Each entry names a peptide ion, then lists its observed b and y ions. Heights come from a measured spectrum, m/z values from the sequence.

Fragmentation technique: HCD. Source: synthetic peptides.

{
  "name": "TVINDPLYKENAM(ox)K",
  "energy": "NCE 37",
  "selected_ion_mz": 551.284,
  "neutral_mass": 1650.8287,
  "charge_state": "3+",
  "ms2": {"555.287": [100, "y9^2"], "201.123": [94, "b2"], "899.429": [34, "y7"], "608.271": [23, "y5"], "736.366": [23, "y6"], "1109.566": [23, "y9"], "147.113": [18, "y1"], "294.148": [17, "y2"], "479.228": [14, "y4"], "669.822": [13, "y11^2"], "450.218": [12, "y7^2"], "612.800": [12, "y10^2"], "726.364": [10, "y12^2"], "365.185": [8, "y3"], "506.760": [8, "y8^2"], "1012.513": [8, "y8"], "1224.593": [5, "y10"], "368.687": [3, "y6^2"], "314.207": [2, "b3"], "543.277": [2, "b5"], "1338.636": [2, "y11"]}
}

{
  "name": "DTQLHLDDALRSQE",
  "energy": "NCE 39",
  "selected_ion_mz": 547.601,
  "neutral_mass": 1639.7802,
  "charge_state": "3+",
  "ms2": {"933.427": [100, "y8"], "1046.511": [88, "y9"], "703.373": [79, "y6"], "632.336": [78, "y5"], "148.060": [76, "y1"], "592.289": [71, "y10^2"], "519.252": [67, "y4"], "818.400": [63, "y7"], "217.082": [45, "b2"], "595.283": [20, "b5"], "1183.570": [20, "y10"], "345.140": [17, "b3"], "938.421": [14, "b8"], "458.225": [9, "b4"], "639.826": [9, "b11^2"], "708.367": [8, "b6"], "648.831": [7, "y11^2"], "823.394": [6, "b7"], "276.119": [4, "y2"], "712.860": [4, "y12^2"], "1009.458": [4, "b9"], "412.201": [2, "b7^2"]}
}

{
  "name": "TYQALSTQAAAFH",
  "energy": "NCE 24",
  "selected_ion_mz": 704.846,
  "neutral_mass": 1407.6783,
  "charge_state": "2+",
  "ms2": {"832.395": [100, "y8"], "1016.516": [64, "y10"], "945.479": [53, "y9"], "464.214": [47, "b4"], "572.791": [46, "y11^2"], "393.177": [37, "b3"], "374.182": [26, "y3"], "1144.575": [26, "y11"], "577.298": [25, "b5"], "745.363": [25, "y7"], "265.118": [24, "b2"], "445.219": [15, "y4"], "644.315": [14, "y6"], "516.257": [13, "y5"], "303.145": [12, "y2"], "156.077": [10, "y1"], "964.473": [7, "b9"], "664.330": [5, "b6"], "1035.510": [4, "b10"]}
}